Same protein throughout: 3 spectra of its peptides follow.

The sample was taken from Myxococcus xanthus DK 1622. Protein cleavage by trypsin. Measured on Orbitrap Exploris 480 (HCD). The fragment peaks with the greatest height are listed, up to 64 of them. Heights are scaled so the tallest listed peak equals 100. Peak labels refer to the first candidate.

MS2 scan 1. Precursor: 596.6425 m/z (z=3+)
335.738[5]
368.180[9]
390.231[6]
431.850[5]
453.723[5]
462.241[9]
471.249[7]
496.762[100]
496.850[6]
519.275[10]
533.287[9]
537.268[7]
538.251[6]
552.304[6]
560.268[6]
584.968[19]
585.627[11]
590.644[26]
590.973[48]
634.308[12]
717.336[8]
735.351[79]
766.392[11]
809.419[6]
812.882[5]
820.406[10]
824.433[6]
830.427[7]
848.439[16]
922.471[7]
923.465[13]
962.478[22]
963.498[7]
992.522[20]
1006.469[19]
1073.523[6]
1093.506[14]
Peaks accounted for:
m/z 390.231: y(3) +KDK
m/z 519.275: y(4) +E
m/z 634.308: y(5) +D
m/z 735.351: y(6) +T
m/z 368.180: y(6)^2
m/z 848.439: y(7) +I
m/z 962.478: y(8) +N
m/z 766.392: y(13)^2
m/z 830.427: y(14)^2 +K
m/z 717.336: y(6)-18
m/z 1073.523: y(9)-17
m/z 537.268: y(9)-17^2
m/z 552.304: b(5)-17
m/z 809.419: b(7)-17
m/z 922.471: b(8)-18
m/z 923.465: b(8)-17
m/z 462.241: b(8)-17^2
m/z 812.882: b(14)-17^2
m/z 590.644: prec-18^3
m/z 590.973: prec-17^3
Sequence: QKAQLEQNITDEKDK
Match probability: 99%

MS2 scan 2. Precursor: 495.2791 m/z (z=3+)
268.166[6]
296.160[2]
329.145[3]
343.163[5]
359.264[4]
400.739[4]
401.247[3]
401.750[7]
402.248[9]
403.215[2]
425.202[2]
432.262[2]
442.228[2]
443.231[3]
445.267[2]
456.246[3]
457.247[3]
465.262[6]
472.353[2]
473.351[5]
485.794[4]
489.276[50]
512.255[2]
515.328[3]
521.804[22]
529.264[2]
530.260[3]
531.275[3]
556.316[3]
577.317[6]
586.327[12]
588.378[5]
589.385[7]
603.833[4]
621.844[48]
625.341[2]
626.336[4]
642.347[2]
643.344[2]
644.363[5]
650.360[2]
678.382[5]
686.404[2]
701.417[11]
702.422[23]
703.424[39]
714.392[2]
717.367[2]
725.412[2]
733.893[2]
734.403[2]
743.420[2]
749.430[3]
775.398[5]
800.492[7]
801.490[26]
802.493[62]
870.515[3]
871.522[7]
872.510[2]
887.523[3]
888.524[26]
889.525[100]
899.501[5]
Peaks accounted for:
m/z 402.248: y(4)
m/z 515.328: y(5) +L
m/z 644.363: y(6) +E
m/z 400.739: y(7)^2 +R
m/z 465.262: y(8)^2 +E
m/z 521.804: y(9)^2 +L
m/z 586.327: y(10)^2 +E
m/z 621.844: y(11)^2 +A
m/z 678.382: y(12)^2 +I
m/z 442.228: b(4)
m/z 577.317: y(10)-18^2
m/z 296.160: b(3)-17
m/z 425.202: b(4)-17
m/z 489.276: prec-18^3
Sequence: QIAELERELGVAR
Match probability: 99%
Probable second peptide in the scan: VSVNDLIVK, 2+, precursor 493.80. Ions: y(3) 359.264, y(6) 701.417, y(7) 800.492, y(8) 887.523

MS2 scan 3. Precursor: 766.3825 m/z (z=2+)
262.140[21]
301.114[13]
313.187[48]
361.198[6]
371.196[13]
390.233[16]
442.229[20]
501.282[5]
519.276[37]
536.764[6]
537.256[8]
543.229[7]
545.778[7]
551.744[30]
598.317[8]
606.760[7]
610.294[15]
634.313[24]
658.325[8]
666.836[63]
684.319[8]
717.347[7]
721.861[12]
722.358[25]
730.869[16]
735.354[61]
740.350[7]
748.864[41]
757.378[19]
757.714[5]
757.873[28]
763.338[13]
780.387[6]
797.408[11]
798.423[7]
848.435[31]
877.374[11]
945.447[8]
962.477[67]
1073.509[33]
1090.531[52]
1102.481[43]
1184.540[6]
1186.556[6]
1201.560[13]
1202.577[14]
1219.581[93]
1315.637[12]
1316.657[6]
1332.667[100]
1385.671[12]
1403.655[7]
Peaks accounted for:
m/z 262.140: y(2) +DK
m/z 390.233: y(3) +K
m/z 519.276: y(4) +E
m/z 634.313: y(5) +D
m/z 735.354: y(6) +T
m/z 848.435: y(7) +I
m/z 962.477: y(8) +N
m/z 1090.531: y(9) +Q
m/z 545.778: y(9)^2
m/z 1219.581: y(10) +E
m/z 610.294: y(10)^2
m/z 1332.667: y(11) +L
m/z 666.836: y(11)^2
m/z 730.869: y(12)^2 +Q
m/z 313.187: b(3) +AQL
m/z 442.229: b(4) +E
m/z 684.319: b(6) +QN
m/z 797.408: b(7) +I
m/z 1385.671: b(12)
m/z 717.347: y(6)-18
m/z 945.447: y(8)-17
m/z 1073.509: y(9)-17
m/z 536.764: y(9)-18^2
m/z 537.256: y(9)-17^2
m/z 1201.560: y(10)-18
m/z 1202.577: y(10)-17
m/z 1315.637: y(11)-17
m/z 658.325: y(11)-17^2
m/z 721.861: y(12)-18^2
m/z 722.358: y(12)-17^2
m/z 780.387: b(7)-17
m/z 757.378: prec-18^2
m/z 757.873: prec-17^2
m/z 371.196: internal QLE
Sequence: AQLEQNITDEKDK
Match probability: 99%

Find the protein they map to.
Uncharacterized protein (MXAN_5727, Q1D0F8).

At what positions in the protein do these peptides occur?
QIAELERELGVAR (31-43), QKAQLEQNITDEKDK (59-73), AQLEQNITDEKDK (61-73).

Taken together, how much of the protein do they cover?
Residue count: 28 covered of 243 total (12%).